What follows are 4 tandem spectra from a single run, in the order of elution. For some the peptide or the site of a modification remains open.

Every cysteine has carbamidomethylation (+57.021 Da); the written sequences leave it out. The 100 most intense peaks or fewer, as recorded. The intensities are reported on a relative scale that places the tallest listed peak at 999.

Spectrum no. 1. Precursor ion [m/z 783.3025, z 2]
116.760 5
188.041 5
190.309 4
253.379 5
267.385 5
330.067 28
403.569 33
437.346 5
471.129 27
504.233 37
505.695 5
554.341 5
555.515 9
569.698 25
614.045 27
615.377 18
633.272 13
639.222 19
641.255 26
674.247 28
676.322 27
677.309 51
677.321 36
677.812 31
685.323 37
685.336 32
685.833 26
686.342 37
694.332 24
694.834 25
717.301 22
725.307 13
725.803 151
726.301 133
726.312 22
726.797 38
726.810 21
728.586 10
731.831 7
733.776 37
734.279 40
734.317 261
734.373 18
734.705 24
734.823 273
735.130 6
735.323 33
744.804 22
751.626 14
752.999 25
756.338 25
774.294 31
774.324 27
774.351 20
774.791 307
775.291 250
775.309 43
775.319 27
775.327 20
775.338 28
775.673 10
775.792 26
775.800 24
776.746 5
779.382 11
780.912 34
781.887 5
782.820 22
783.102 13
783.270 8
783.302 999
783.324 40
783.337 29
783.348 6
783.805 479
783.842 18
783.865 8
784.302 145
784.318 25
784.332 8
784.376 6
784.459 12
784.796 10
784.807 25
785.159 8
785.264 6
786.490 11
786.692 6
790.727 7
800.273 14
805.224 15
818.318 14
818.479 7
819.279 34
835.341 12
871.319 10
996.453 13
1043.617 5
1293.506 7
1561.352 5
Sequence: QRKDS(+79.97)AS(+79.97)EEEAR
How sure: 90%
Fragment annotation:
- 504.233: y4
- 633.272: y5
- 800.273: y6
- 871.319: y7
- 835.341: b7-H3PO4
- 1293.506: b11-H3PO4
- 734.317: prec-H3PO4++
- 774.294: prec-H2O++
- 774.791: prec-NH3++
- 783.302: prec++
- 734.823: prec-H3PO4++ 13C
- 735.323: prec-H3PO4++ 13C2
- 775.291: prec-NH3++ 13C

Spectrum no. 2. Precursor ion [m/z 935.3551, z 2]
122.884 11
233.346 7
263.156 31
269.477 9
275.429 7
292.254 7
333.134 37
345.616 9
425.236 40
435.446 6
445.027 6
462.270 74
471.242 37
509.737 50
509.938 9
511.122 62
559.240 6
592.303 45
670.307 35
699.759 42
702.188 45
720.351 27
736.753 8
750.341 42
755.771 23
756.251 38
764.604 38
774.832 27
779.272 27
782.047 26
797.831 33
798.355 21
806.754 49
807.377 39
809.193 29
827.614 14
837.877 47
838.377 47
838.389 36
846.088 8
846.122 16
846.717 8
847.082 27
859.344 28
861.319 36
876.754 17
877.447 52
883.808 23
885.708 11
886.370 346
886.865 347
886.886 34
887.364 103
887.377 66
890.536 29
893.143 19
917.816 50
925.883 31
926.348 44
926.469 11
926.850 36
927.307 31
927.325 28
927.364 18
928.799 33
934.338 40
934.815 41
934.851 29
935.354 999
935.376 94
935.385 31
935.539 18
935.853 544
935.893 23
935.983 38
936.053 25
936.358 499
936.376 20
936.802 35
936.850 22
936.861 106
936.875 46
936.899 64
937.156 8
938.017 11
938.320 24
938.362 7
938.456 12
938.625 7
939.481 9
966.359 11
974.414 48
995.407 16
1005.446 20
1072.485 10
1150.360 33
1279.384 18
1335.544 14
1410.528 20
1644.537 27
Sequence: LLEDS(+79.97)EES(+79.97)SEETVSR
How sure: 95%
Fragment annotation:
- 462.270: y4
- 720.351: y6
- 807.377: y7
- 471.242: b4
- 1150.360: b9
- 1279.384: b10
- 1005.446: y9-H3PO4
- 798.355: b7-H3PO4
- 886.370: prec-H3PO4++
- 926.348: prec-H2O++
- 935.354: prec++
- 886.865: prec-H3PO4++ 13C
- 887.364: prec-H3PO4++ 13C2
- 926.850: prec-H2O++ 13C

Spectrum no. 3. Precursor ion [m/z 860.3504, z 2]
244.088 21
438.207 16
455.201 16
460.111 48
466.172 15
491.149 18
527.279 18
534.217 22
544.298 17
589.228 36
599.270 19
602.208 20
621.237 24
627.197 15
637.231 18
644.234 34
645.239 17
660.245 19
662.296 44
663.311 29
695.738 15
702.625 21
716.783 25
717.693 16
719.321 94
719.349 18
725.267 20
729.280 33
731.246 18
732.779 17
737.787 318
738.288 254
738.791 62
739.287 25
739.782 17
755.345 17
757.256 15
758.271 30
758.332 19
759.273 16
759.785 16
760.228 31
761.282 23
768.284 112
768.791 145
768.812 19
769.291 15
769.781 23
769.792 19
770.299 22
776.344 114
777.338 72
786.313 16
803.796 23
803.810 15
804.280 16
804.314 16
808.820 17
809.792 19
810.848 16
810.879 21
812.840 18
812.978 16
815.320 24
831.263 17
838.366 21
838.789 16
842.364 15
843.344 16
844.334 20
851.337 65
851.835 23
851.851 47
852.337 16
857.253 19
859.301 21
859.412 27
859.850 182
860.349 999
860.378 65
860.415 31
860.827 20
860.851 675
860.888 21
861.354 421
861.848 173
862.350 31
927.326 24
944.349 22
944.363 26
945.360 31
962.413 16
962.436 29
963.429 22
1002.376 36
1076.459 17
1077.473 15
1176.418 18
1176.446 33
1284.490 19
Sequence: LASEY(+79.97)NWGGPESSDK
How sure: 99%
Fragment annotation:
- 662.296: y6
- 719.321: y7
- 776.344: y8
- 962.413: y9
- 1076.459: y10
- 660.245: y11++
- 768.284: y13++
- 803.810: y14++
- 644.234: b5
- 758.271: b6
- 944.349: b7
- 1284.490: b11
- 758.332: y8-H2O
- 927.326: b7-NH3
- 851.337: prec-H2O++
- 860.349: prec++
- 460.111: internal SEY(+79.97)
- 645.239: b5 13C
- 759.273: b6 13C
- 768.791: y13++ 13C
- 769.291: y13++ 13C2
- 769.792: y13++ 13C3
- 804.314: y14++ 13C
- 851.835: prec-H2O++ 13C
- 852.337: prec-H2O++ 13C2

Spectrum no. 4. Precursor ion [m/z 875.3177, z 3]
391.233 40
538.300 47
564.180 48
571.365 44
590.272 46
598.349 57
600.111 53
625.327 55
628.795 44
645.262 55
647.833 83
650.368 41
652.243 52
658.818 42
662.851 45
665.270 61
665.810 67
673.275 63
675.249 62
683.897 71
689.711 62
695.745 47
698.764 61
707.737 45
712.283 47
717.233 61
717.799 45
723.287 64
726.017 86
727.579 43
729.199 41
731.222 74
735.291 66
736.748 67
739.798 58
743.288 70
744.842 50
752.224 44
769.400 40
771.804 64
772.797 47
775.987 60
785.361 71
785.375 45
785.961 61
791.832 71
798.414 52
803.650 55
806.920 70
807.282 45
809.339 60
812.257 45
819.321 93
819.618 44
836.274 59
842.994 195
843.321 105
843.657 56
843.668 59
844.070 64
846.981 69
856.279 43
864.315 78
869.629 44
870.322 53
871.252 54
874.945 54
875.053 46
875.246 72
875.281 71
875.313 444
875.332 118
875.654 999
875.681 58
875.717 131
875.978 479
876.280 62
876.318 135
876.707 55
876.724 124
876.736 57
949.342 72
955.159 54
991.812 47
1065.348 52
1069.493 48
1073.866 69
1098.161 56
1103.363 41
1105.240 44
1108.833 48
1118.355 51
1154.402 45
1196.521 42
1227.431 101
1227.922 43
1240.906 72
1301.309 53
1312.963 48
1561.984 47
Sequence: AVSGYQS(+79.97)HDDS(+79.97)SDNSECSFPFK
How sure: 30%
Close rivals: AVSGYQS(+79.97)HDDSSDNS(+79.97)ECSFPFK [10%]; AVSGY(+79.97)QS(+79.97)HDDSSDNSECSFPFK [10%]; AVSGYQSHDDSS(+79.97)DNS(+79.97)ECSFPFK [5%]
Same sequence; the site is what is uncertain.
Fragment annotation (top candidate):
- 391.233: y3
- 538.300: y4
- 625.327: y5
- 785.361: y6
- 1073.866: y17++
- 812.257: b14++
- 1065.348: y17-NH3++
- 869.629: prec-NH3+++
- 875.313: prec+++
- 875.654: prec+++ 13C

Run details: Sample species: Homo sapiens. Recorded for this sample: strain: HEK293T; material: cell lysate; extract: TiO2 phosphopeptide enrichment. The digesting enzyme was trypsin.